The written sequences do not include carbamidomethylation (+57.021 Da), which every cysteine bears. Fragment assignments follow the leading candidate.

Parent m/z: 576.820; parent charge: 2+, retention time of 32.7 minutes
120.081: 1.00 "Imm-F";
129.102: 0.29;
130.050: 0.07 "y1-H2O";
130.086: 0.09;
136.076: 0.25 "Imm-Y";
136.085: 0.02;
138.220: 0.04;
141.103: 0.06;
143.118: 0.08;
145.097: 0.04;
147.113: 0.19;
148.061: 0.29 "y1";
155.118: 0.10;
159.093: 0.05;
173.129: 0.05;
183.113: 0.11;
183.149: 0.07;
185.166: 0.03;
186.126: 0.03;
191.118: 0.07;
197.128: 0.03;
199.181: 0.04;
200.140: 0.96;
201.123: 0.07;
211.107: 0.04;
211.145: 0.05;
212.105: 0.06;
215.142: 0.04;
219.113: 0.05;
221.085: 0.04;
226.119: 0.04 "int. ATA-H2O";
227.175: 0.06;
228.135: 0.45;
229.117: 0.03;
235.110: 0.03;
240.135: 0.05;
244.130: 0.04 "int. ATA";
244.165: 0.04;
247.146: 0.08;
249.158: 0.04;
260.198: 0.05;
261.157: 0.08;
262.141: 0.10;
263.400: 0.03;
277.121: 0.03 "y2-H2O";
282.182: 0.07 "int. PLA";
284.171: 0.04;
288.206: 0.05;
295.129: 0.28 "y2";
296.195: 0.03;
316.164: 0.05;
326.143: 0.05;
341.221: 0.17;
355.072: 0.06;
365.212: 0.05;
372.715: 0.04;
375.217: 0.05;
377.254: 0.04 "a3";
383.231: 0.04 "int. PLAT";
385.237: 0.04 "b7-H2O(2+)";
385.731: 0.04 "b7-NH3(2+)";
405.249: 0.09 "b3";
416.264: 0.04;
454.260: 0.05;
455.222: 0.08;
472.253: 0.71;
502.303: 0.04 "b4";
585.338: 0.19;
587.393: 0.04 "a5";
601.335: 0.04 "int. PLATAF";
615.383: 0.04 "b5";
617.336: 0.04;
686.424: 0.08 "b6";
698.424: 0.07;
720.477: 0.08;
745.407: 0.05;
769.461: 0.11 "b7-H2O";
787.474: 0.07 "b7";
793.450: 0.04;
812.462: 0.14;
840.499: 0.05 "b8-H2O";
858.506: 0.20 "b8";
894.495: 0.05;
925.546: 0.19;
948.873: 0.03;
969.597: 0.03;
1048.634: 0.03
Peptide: KIYPLATAFE
Assignment confidence: 0.99
Mods: none
Monoisotopic mass: 1151.6227 Da
Intensity explained: 33%
Bonds covered: 7 of 9
Order not shown by the fragments: K1-Y3
Probably co-isolated: NILNILPNNK, charge 2, m/z 576.84; its peaks: y1 147.113, b2 228.135, y2 261.157, b3 341.221, y4 472.253, y5 585.338, y6 698.424, y7 812.462, y8 925.546

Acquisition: Conditions of this sample: organism: Plasmodium falciparum; strain: NF54; extract: streptavidin pull-down of biotinylated proteins; method: nanoLC-MS/MS Orbitrap Exploris 480 DDA positive mode. Protein cleavage by trypsin. These are HCD spectra.